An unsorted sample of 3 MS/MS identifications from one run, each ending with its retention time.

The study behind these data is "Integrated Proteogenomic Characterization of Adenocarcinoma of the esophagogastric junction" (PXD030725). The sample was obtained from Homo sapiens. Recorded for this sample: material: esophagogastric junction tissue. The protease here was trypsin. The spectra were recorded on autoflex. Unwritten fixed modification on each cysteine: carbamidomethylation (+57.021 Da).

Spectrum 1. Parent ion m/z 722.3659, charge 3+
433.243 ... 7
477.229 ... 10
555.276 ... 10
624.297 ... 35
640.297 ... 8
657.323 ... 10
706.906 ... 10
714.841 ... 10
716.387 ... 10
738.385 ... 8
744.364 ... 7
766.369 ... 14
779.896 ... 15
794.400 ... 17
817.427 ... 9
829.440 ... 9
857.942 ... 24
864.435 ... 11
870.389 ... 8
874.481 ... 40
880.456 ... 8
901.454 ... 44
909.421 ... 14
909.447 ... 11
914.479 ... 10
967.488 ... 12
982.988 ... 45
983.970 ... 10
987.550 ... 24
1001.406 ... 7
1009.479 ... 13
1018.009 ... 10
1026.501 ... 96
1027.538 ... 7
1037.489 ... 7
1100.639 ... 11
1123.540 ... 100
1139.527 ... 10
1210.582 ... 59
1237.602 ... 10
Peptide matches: {"ISYSGVLHAVTQDGLFSENK": "99%"}
Annotated peaks: 477.229 is y4, 624.297 is y5, 794.400 is y7, 909.421 is y8, 1037.489 is y9, 1237.602 is y11, 779.896 is y14++, 829.440 is y15++, 857.942 is y16++, 901.454 is y17++, 982.988 is y18++, 1026.501 is y19++, 1027.538 is b10, 714.841 is y13-NH3++
Eluted at 68.4 min

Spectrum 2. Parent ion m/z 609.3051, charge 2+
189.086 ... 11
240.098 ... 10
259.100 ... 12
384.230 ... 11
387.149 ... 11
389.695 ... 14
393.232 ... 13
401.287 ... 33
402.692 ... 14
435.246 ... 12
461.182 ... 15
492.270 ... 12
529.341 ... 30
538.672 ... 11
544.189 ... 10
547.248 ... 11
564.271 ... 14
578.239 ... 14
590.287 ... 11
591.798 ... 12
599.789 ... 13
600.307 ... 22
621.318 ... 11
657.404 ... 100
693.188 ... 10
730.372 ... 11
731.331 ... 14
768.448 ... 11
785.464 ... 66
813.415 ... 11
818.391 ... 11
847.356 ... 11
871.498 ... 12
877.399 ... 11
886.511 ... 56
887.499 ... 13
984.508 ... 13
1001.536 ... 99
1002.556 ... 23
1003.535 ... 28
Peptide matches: {"SEDTQQQIIR": "99%"}
Annotated peaks: 401.287 is y3, 529.341 is y4, 657.404 is y5, 785.464 is y6, 393.232 is y6++, 886.511 is y7, 1001.536 is y8, 435.246 is y7-NH3++, 984.508 is y8-NH3, 492.270 is y8-H2O++, 544.189 is b5-NH3, 189.086 is a2, 600.307 is precursor-H2O++
Eluted at 15.8 min

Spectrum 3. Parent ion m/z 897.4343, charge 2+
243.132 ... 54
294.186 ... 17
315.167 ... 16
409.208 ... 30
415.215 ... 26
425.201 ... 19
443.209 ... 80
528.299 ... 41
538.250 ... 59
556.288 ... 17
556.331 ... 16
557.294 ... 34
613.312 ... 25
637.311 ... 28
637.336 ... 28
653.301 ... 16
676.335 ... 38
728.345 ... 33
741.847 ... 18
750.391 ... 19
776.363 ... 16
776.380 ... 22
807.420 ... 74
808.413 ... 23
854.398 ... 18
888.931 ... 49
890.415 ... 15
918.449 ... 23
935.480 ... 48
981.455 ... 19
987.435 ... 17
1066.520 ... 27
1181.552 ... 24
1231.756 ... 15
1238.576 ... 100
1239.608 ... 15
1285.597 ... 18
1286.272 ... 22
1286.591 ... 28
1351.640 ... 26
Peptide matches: {"LEAELGN(deam)MQGLVEDFK": "99%"}
Annotated peaks: 294.186 is y2, 409.208 is y3, 538.250 is y4, 637.311 is y5, 750.391 is y6, 807.420 is y7, 935.480 is y8, 1066.520 is y9, 1181.552 is y10, 1238.576 is y11, 1351.640 is y12, 676.335 is y12++, 776.380 is y14++, 243.132 is b2, 443.209 is b4, 556.288 is b5, 613.312 is b6, 728.345 is b7, 987.435 is b9, 918.449 is y8-NH3, 425.201 is b4-H2O, 1239.608 is b12-NH3, 415.215 is a4, 528.299 is a5, 888.931 is precursor-NH3++
Eluted at 76.8 min